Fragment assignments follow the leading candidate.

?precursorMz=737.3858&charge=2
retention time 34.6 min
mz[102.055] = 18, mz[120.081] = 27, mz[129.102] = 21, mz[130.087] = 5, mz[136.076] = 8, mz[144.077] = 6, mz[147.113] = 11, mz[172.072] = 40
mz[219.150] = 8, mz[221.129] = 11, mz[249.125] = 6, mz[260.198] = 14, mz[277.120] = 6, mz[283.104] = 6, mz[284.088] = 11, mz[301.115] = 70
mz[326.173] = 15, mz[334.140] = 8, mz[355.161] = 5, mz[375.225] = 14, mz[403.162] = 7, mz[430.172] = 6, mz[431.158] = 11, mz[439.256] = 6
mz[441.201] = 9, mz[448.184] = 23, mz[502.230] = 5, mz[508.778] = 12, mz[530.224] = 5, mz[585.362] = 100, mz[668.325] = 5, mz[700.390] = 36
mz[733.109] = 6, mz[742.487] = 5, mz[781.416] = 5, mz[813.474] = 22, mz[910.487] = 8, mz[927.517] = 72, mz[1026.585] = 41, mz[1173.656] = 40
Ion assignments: [(147.113, "y1+ +K"), (260.198, "y2+ +L"), (375.225, "y3+ +D"), (585.362, "y5+ +PI"), (700.390, "y6+ +D"), (813.474, "y7+ +I"), (927.517, "y8+ +N"), (1026.585, "y9+ +V"), (1173.656, "y10+ +F"), (172.072, "b2+ +NG"), (301.115, "b3+ +E"), (448.184, "b4+ +F"), (129.102, "y1-H2O+"), (130.087, "y1-NH3+"), (910.487, "y8-NH3+"), (283.104, "b3-H2O+"), (284.088, "b3-NH3+"), (430.172, "b4-H2O+"), (431.158, "b4-NH3+"), (530.224, "b5-NH3+"), (144.077, "a2+"), (249.125, "internal-EF-CO"), (277.120, "internal-EF"), (326.173, "internal-IDP"), (334.140, "internal-GEF"), (439.256, "internal-IDPI"), (441.201, "internal-DPID"), (102.055, "Imm-E"), (120.081, "Imm-F")]
Sequence: NGEFVNIDPIDLK
How sure: very strong, 99%
Modified residues: none; Chemical formula: C66H104N16O22; Calculated mass: 1472.7511 Da; Matched intensity: 89%; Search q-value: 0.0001; Organism: Methanococcus maripaludis; Order not shown by the fragments: N1-G2, P9-I10

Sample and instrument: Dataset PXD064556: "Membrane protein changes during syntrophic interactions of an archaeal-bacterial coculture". Organisms in this study: Nitratidesulfovibrio vulgaris str. Hildenborough and Methanococcus maripaludis S2. The sample: treatment: monoculture; material: whole cells; medium: CCMA medium, anaerobic, 37 °C; time: stationary phase. Digestion enzyme: trypsin. Note that the data were acquired on Orbitrap Exploris 480 with HCD fragmentation.